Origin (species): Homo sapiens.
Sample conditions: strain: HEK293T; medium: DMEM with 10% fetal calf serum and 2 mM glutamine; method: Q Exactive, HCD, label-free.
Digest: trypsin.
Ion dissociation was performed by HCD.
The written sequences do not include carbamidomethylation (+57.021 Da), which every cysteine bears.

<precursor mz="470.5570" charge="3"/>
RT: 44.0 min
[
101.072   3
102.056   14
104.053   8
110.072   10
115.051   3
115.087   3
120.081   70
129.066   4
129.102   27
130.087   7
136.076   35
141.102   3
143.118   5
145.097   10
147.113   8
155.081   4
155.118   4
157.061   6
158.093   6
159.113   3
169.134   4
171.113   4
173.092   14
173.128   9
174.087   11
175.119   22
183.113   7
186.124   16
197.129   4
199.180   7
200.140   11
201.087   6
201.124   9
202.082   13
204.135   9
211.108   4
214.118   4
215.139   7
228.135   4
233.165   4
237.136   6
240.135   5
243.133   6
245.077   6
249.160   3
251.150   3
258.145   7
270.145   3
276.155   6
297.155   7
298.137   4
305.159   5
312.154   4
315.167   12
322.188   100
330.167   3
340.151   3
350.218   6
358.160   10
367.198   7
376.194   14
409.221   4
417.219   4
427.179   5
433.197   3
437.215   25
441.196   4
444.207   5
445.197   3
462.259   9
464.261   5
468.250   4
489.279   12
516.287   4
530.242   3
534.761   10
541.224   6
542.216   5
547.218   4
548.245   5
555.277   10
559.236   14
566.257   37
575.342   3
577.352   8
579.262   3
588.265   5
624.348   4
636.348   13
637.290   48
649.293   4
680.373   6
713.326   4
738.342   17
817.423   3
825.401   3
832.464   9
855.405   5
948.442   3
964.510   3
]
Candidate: NSLEDLTAEDFR - confident, 99%
Formula: C59H92N16O24; Calculated mass: 1408.6470 Da; Protein match: E3 ubiquitin-protein ligase UBR5 (UBR5, O95071); Position in protein: 2665-2676; Protein's organism: Homo sapiens
Assignments: 175.119 [y(1)]; 322.188 [y(2)]; 437.215 [y(3)]; 566.257 [y(4)]; 637.290 [y(5)]; 738.342 [y(6)]; 202.082 [b(2)]; 315.167 [b(3)]; 444.207 [b(4)]; 559.236 [b(5)]; 158.093 [y(1)-NH3]; 305.159 [y(2)-NH3]; 548.245 [y(4)-H2O]; 948.442 [y(8)-H2O]; 297.155 [b(3)-H2O]; 298.137 [b(3)-NH3]; 427.179 [b(4)-NH3]; 541.224 [b(5)-H2O]; 174.087 [a(2)]; 145.097 [internal TA-CO]; 155.081 [internal TA-H2O]; 173.092 [internal TA]; 173.128 [internal SL-CO]; 183.113 [internal SL-H2O]; 197.129 [internal LT-H2O]; 201.087 [internal AE]; 201.124 [internal SL]; 215.139 [internal LT]; 243.133 [internal LE]; 245.077 [internal ED]; 312.154 [internal SLE-H2O]; 330.167 [internal SLE]; 340.151 [internal LED-H2O]; 358.160 [internal LED]; 102.056 [Imm-E]; 120.081 [Imm-F]